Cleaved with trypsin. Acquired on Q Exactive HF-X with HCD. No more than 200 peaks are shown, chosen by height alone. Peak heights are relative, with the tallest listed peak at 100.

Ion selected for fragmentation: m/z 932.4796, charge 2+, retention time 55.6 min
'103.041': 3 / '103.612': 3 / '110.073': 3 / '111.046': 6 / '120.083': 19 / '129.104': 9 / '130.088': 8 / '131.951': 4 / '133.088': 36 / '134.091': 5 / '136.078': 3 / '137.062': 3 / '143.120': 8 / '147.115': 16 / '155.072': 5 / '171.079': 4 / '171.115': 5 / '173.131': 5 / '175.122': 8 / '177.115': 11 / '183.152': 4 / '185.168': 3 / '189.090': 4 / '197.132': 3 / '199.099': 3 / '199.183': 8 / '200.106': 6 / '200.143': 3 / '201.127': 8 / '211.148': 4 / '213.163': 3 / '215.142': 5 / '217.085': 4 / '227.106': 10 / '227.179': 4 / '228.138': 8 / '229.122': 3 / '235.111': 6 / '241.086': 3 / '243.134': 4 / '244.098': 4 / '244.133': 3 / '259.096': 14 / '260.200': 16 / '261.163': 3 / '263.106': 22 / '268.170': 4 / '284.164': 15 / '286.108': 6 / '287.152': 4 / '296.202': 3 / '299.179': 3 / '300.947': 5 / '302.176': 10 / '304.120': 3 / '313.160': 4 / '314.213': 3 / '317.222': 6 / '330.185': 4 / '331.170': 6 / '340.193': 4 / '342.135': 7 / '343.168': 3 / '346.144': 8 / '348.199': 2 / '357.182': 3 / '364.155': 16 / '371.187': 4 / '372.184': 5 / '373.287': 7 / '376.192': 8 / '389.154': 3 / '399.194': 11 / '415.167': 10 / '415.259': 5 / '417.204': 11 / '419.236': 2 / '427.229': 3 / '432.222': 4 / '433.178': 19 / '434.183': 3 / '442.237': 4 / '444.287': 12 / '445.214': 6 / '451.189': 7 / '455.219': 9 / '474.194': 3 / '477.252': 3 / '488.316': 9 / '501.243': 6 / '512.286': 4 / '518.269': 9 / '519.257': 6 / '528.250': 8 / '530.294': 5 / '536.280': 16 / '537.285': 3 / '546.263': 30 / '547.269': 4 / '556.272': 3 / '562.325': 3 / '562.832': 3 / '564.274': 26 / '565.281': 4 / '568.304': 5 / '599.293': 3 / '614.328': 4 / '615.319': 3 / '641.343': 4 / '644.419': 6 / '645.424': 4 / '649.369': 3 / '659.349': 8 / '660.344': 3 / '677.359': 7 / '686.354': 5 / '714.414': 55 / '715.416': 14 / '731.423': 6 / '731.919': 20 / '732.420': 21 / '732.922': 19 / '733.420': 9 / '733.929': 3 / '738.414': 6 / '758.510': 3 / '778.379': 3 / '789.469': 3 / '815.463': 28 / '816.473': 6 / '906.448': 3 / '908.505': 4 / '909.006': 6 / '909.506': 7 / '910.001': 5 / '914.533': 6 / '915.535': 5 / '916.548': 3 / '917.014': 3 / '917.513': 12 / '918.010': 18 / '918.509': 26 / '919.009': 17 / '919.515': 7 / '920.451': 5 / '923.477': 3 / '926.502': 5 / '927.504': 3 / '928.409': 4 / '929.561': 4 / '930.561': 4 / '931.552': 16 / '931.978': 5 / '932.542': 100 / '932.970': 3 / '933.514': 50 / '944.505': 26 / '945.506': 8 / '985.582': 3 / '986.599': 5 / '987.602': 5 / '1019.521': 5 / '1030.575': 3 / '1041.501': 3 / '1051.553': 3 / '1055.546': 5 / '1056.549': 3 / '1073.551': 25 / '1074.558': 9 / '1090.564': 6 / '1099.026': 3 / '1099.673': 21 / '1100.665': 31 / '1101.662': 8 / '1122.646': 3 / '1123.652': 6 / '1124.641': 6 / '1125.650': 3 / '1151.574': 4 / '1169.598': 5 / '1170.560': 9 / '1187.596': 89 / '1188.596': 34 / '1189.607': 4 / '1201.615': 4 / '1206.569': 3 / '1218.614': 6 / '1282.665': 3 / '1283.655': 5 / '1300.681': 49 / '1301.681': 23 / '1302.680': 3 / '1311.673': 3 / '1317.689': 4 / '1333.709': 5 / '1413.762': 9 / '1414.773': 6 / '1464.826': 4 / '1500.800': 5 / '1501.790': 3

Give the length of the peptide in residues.
16 amino acid residues.

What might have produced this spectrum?
  FDTSLINEETPEDIIK	high

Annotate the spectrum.
* 1187.60 = y10
* 714.41 = y6
* 1300.68 = y11
* 1188.60 = y10+i
* 546.26 = b5-H2O
* 815.46 = y7
* 564.27 = b5
* 944.51 = y8
* 1073.55 = y9
* 1301.68 = y11+i
* 263.11 = b2
* 433.18 = b4-H2O
* 120.08 = immonium F
* 147.12 = y1
* 260.20 = y2
* 536.28 = a5
* 364.16 = b3
* 284.16 = TSL-H2O internal
* 715.42 = y6+i
* 259.10 = EE internal
* 417.20 = DTSL internal
* 227.11 = PE internal
* 302.18 = TSL internal
* 129.10 = y1-H2O
* 1074.56 = y9+i
* 455.22 = PEDI internal
* 488.32 = y4
* 1170.56 = y10-NH3
* 1413.76 = y12
* 659.35 = b6-H2O
* 130.09 = y1-NH3
* 201.13 = SL internal
* 945.51 = y8+i
* 228.14 = IN internal
* 346.14 = b3-H2O
* 199.18 = LI-CO internal
* 342.14 = PED internal
* 373.29 = y3
* 451.19 = b4
* 677.36 = b6
* 816.47 = y7+i
* 1414.77 = y12+i
* 235.11 = a2
* 286.11 = DTS-H2O internal
* 173.13 = SL-CO internal
* 926.50 = y8-H2O
* 1500.80 = y13
* 1283.66 = y11-NH3
* 1055.55 = y9-H2O
* 415.26 = TSLI internal
* 568.30 = PEDII internal
* 920.45 = b8
* 171.08 = TS-H2O internal
* 565.28 = b5+i
* 217.09 = DT internal
* 1189.61 = y10+2i
* 227.18 = LI internal
* 547.27 = b5-H2O+i
* 189.09 = TS internal
* 244.10 = NE internal
* 304.12 = DTS internal
* 1282.67 = y11-H2O
* 200.14 = IN-CO internal
* 649.37 = a6
* 923.48 = parent-H2O(2+)
* 1056.55 = y9-H2O+i
* 229.12 = DI internal
* 357.18 = INE internal
* 241.09 = EE-H2O internal
* 537.29 = a5+i
* 434.18 = b4-H2O+i
* 927.50 = y8-H2O+i
* 296.20 = SLI-H2O internal
* 1302.68 = y11+2i
* 314.21 = SLI internal

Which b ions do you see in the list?
b2, b3, b4, b5, b6 and b8.